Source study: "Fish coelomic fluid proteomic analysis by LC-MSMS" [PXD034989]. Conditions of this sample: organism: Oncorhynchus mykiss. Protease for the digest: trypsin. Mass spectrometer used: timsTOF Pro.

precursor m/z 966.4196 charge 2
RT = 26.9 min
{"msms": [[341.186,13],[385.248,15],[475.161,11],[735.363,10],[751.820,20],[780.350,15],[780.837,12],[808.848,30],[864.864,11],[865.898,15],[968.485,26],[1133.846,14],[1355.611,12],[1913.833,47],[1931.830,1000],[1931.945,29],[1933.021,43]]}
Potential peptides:
- DSIGGFTC(cam)SC(cam)TELYHGK (fairly high, 90%)
Chemical formula: C81H122N22O29S2
Calculated mass: 1930.8189 Da
Observed mass: 1930.825 Da
Residues the ladder does not order: D1-I3, F6-H15, G16-K17
Ion assignments: 751.820 (y12++) | 780.350 (y13++) | 808.848 (y14++) | 864.864 (b15++) | 1931.830 (prec+)